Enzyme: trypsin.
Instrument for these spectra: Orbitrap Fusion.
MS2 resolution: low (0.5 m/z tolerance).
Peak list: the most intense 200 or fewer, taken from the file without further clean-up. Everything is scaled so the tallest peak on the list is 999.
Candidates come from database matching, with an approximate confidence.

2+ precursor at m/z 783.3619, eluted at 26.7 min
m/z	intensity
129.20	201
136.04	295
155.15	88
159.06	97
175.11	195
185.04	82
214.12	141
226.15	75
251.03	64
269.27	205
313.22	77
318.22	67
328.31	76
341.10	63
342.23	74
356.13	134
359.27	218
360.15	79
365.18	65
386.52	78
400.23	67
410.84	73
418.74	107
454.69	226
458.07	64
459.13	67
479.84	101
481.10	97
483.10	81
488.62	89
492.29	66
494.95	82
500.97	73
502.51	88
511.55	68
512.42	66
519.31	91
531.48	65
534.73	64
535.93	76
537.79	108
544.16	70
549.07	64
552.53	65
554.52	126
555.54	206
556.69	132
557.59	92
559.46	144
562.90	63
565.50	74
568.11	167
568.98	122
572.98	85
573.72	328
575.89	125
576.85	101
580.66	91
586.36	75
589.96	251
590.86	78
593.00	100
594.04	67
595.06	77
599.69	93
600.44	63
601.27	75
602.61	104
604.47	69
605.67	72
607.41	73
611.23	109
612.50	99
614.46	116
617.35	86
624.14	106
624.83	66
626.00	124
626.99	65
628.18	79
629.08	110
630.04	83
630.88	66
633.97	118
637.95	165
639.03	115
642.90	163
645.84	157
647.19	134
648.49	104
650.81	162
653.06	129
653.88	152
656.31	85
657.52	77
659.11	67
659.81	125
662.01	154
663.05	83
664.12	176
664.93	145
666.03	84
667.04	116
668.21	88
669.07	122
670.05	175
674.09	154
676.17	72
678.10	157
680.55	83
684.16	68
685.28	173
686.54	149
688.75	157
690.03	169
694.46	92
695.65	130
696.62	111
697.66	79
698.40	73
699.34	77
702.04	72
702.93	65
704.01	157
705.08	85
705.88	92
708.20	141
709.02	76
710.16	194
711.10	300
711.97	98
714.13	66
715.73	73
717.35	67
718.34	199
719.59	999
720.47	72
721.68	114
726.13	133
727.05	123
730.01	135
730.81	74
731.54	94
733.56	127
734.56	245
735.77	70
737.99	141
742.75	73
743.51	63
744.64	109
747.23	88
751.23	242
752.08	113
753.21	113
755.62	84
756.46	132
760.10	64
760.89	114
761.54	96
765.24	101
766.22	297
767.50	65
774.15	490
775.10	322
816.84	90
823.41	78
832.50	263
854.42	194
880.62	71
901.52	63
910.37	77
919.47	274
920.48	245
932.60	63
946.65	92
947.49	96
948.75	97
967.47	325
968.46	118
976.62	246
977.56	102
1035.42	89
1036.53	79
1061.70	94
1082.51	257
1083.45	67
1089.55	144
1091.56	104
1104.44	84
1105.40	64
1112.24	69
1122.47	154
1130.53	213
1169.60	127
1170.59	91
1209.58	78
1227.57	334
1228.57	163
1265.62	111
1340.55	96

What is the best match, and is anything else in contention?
{"GAPGNSYSGTDSLPSR": 0.99}

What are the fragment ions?
175.11  y1+
359.27  y3+
559.46  y5+
832.50  y8+
919.47  y9+
1082.51  y10+
1169.60  y11+
1340.55  y13+
719.59  y14++
129.20  b2+
226.15  b3+
342.23  y3-NH3+
901.52  y9-H2O+
1265.62  y12-H2O+
717.35  b8-NH3+
774.15  precursor-H2O++
136.04  Imm-Y
1083.45  y10+ M+1
1170.59  y11+ M+1

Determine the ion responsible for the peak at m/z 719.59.
Ion y14++ is the peak at m/z 719.59: the last 14 residues (PGNSYSGTDSLPSR), charge 2+.

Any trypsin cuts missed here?
Count: 0.

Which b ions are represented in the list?
b2 and b3.